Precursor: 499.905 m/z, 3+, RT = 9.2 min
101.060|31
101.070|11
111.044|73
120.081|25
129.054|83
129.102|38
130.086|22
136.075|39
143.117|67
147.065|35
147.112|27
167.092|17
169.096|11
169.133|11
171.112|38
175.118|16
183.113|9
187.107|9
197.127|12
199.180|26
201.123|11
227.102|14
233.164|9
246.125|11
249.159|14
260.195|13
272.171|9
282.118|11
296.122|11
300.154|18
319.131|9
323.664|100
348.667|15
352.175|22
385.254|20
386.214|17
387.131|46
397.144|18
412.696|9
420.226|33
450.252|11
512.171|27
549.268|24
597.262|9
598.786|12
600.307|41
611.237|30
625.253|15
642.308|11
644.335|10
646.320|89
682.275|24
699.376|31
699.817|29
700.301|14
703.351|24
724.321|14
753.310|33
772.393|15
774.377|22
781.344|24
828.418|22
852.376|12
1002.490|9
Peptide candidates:
1) VDSH[Carbamidomethyl]DIGAPEC[Carbamidomethyl]IK | moderate
2) VDSHD[Carbamidomethyl]IGAPEC[Carbamidomethyl]IK | very low
Source protein: Protein DD3-3 (DD3-3, Q58A42); Protein positions: 257-269; Taxon: Dictyostelium discoideum; Precursor neutral mass: 1496.693 Da
Fragment assignments (top candidate): 147.112 = y1, 260.195 = y2, 420.226 = y3, 549.268 = y4, 646.320 = y5, 323.664 = y5^2, 774.377 = y7, 1002.490 = y9, 598.786 = y10^2, 642.308 = y11^2, 699.817 = y12^2, 611.237 = b5, 724.321 = b6, 781.344 = b7, 852.376 = b8, 129.102 = y1-18, 130.086 = y1-17, 187.107 = a2, 387.131 = internal-PEC[Carbamidomethyl], 397.144 = internal-DSH[Carbamidomethyl], 512.171 = internal-DSH[Carbamidomethyl]D

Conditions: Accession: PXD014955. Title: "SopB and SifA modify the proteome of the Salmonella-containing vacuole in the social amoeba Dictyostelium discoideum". Organisms in this study: Dictyostelium discoideum and Salmonella enterica subsp. enterica serovar Typhimurium str. 14028S. The sample: fraction: gel slice 4. Peptides were produced with trypsin as the protease. MS instrument: Q Exactive | fragmentation: HCD.